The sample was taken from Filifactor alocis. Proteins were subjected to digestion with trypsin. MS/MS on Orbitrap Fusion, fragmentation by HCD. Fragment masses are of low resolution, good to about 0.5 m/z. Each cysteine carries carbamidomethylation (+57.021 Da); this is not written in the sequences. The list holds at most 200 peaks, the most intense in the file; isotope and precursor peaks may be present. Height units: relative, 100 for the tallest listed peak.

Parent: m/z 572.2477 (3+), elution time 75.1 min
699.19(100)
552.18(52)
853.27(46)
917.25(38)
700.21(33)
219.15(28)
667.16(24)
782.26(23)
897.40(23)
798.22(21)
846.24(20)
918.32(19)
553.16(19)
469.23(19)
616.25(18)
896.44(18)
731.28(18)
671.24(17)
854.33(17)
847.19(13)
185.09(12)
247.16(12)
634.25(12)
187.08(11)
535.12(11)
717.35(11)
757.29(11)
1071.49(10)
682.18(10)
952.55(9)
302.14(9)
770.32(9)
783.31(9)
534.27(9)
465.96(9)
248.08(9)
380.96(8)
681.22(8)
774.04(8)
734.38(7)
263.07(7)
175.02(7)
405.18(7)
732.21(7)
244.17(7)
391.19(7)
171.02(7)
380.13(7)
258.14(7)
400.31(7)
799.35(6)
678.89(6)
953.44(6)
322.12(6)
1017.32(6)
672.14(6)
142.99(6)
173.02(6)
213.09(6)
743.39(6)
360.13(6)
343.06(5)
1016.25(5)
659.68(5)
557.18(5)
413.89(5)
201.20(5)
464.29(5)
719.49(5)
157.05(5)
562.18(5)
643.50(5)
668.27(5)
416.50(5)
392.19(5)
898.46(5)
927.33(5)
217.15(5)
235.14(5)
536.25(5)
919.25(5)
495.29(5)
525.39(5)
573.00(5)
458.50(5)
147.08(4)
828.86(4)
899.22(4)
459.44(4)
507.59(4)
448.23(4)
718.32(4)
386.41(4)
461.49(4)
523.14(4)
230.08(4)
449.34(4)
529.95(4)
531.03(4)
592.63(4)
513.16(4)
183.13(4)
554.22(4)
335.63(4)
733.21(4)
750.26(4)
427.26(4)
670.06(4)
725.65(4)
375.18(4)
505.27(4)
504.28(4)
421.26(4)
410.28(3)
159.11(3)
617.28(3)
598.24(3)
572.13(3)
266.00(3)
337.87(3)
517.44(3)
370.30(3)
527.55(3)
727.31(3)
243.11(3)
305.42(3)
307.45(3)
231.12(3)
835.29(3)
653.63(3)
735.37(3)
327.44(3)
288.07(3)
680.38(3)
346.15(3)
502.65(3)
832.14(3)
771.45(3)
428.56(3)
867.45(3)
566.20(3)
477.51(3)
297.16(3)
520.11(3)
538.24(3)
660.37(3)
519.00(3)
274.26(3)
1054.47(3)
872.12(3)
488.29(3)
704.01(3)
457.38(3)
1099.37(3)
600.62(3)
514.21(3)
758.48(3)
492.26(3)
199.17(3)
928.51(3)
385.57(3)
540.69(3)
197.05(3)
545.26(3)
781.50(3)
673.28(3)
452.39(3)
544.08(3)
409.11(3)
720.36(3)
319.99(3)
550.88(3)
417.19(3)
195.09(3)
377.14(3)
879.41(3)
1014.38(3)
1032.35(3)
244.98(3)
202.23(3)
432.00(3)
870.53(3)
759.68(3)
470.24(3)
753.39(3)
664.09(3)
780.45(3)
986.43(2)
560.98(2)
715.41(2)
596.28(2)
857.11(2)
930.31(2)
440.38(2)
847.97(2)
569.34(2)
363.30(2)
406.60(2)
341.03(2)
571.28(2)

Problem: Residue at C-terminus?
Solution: Arginine, symbol R.

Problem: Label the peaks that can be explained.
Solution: 175.02 y1+ | 195.09 b2+ | 322.12 y2+ | 380.13 b4+ | 469.23 y3+ | 470.24 y3+ isotope | 535.12 b6-NH3+ | 536.25 b6-NH3+ isotope | 552.18 b6+ | 553.16 b6+ isotope | 616.25 y4+ | 617.28 y4+ isotope | 681.22 b7-H2O+ | 682.18 b7-NH3+ | 699.19 b7+ | 700.21 b7+ isotope | 731.28 y5+ | 732.21 y5+ isotope | 798.22 b8+ | 799.35 b8+ isotope | 846.24 y6+ | 847.19 y6+ isotope | 917.25 y7+ | 918.32 y7+ isotope | 1099.37 b11+

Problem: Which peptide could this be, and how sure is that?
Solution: HGANDGFVADDFFM[Oxidation]R (99%)

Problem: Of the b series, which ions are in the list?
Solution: b2, b4, b6, b7, b8 and b11.

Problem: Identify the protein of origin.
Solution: Uncharacterized protein (HMPREF0389_00797, D6GQ22), residues 70 to 84.

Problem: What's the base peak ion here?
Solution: Assignment for m/z 699.19: b7+, i.e. the first 7 residues (HGANDGF), charge 1+.